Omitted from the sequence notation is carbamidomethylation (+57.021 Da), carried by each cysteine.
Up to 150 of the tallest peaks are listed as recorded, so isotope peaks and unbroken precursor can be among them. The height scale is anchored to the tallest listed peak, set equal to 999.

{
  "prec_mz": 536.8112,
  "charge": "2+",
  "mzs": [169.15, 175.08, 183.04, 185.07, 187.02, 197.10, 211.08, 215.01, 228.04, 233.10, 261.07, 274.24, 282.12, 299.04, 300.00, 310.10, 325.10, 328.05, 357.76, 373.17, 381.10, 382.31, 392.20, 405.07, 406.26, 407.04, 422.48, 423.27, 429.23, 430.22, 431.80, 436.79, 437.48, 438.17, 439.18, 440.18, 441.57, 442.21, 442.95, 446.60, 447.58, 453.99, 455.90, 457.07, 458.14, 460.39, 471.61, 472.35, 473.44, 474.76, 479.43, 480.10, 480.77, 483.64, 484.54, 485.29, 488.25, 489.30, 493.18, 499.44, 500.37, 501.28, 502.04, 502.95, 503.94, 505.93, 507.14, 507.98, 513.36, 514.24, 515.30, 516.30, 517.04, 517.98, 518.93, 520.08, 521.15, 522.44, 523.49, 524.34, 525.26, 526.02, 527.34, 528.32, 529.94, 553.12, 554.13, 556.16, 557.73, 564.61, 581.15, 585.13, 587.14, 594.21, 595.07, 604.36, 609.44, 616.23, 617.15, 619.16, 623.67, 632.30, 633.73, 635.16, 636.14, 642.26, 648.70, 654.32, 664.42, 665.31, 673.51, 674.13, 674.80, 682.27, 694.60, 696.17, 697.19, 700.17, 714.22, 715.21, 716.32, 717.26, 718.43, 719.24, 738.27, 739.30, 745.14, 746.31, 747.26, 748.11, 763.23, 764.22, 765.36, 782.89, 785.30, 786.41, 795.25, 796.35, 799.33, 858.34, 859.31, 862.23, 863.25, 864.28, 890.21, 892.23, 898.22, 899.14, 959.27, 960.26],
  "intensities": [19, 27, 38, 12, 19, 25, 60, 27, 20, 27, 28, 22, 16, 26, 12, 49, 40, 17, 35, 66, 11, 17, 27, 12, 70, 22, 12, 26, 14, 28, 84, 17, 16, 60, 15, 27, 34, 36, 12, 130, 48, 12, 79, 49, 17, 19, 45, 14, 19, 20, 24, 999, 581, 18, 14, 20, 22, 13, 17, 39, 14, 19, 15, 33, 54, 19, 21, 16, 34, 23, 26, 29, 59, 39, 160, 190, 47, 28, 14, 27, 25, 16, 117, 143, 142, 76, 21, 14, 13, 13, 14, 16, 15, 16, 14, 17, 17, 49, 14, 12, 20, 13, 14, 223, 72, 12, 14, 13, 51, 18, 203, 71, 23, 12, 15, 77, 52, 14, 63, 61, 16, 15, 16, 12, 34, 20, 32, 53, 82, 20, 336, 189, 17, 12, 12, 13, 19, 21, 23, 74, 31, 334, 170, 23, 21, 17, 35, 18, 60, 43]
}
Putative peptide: LPVQDFVVR, 99%
Formula: C50H81N13O13
Explained intensity: 40%
Protein: Aspartyl aminopeptidase (KP509_11G002600, A0A8T2TUZ0)
Precursor neutral mass: 1071.608 Da
Assigned peaks: y1 (175.08), a2 (183.04), b2 (211.08), b3 (310.10), y3 (373.17), y7(2+) (431.80), b4 (438.17), b4 13C (439.18), y8(2+) (480.10), y4 (520.08), y4 13C (521.15), b5 (553.12), b5 13C (554.13), y5 (635.16), y5 13C (636.14), y6 (763.23), y6 13C (764.22), b7 (799.33), y7 (862.23), y7 13C (863.25)

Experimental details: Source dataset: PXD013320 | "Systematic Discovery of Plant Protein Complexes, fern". The sample was prepared from Ceratopteris richardii. Experimental condition: run type: fraction series; material: frond extract; extract: native extract, size exclusion chromatography. Digestion was done with trypsin. Run on Orbitrap Fusion. The fragment scans are low resolution (about ±0.5 m/z).